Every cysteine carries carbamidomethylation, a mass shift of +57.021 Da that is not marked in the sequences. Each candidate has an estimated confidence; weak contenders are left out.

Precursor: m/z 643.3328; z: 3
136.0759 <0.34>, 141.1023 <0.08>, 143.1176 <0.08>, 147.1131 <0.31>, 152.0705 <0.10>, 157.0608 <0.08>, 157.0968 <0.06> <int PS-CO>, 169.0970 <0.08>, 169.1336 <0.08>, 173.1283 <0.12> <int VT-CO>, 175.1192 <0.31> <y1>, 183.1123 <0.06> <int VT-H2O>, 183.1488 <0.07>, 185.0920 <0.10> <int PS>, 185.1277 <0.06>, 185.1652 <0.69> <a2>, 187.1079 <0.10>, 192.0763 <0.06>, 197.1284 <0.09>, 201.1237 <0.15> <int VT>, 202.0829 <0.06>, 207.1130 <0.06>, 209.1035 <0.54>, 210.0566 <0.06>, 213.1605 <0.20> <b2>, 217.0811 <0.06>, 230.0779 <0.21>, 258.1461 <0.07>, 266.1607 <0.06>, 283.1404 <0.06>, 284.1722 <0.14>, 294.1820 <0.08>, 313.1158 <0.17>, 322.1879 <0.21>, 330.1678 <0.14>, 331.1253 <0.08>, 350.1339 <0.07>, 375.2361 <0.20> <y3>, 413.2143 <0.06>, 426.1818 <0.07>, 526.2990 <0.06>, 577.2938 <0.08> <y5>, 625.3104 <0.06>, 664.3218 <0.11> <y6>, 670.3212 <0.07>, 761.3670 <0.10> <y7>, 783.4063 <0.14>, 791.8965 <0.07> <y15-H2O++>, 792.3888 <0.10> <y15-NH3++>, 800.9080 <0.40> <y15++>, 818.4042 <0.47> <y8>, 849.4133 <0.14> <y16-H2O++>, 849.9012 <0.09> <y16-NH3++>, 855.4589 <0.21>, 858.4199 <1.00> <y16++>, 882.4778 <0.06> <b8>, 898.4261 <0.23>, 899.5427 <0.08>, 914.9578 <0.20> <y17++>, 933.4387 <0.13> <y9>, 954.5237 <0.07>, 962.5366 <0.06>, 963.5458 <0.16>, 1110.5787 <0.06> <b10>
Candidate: VIDGNRVQIDGPSSDVTR, 0.99
Chemical formula: C79H134N26O30
Cleavages seen: 11 of 17
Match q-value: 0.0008
Protein: Large ribosomal subunit protein eL14 (rpl-14, Q9XVE9)
Position in protein: 30-47
Neutral mass: 1926.977 Da
Termini: one end was not made by the enzyme

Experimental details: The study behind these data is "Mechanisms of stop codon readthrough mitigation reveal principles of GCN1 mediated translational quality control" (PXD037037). Species listed for the study: Caenorhabditis elegans and Homo sapiens. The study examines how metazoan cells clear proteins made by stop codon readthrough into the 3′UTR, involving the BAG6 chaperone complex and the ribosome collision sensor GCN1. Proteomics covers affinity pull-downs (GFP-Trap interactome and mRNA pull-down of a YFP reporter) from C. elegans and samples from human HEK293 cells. Proteins were subjected to digestion with trypsin. How were the spectra acquired? On Q Exactive HF, using HCD.